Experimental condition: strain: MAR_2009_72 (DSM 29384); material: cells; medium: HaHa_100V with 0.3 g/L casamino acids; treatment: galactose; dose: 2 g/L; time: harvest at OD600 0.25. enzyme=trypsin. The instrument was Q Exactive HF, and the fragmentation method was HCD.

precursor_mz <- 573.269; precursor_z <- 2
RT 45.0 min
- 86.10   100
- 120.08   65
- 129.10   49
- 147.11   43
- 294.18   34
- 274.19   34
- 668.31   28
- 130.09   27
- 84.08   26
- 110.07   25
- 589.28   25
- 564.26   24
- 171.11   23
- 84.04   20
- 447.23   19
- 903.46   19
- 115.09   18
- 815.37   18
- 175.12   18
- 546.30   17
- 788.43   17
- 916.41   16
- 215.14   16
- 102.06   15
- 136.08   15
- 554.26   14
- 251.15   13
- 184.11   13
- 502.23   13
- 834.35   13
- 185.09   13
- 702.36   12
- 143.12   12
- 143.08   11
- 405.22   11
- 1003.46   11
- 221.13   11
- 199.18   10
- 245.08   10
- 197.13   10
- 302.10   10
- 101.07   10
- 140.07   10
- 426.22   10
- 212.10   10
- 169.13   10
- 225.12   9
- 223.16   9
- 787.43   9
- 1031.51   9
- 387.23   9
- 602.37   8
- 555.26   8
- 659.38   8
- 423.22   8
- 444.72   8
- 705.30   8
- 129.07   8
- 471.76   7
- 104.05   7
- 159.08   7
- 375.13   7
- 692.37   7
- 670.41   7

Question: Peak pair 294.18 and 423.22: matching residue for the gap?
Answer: The observed gap, 129.04, agrees with the residue mass of glutamate (E), 129.04.

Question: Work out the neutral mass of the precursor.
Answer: 1144.523 Da, obtained as 2 × (m/z − 1.00728).

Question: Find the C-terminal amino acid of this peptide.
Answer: Lysine, written K.

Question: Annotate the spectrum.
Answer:
147.11	y(1)
294.18	y(2)
423.22	y(3)
554.26	y(4)
668.31	y(5)
815.37	y(6)
916.41	y(7)
129.10	y(1)-H2O
130.09	y(1)-NH3
405.22	y(3)-H2O
212.10	b(2)-H2O
705.30	b(6)-H2O
834.35	b(7)-H2O
101.07	a(1)
564.26	prec-H2O(2+)
375.13	NME internal
84.04	Imm-E-H2O
84.08	Imm-K-NH3
102.06	Imm-E
104.05	Imm-M
120.08	Imm-F

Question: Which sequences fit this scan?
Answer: QTTFNMEFK
Confidence: 99%
Other candidates: nothing close

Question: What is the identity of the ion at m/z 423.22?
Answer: Peak at m/z 423.22, assigned y(3): the last 3 residues (EFK), charge 1+.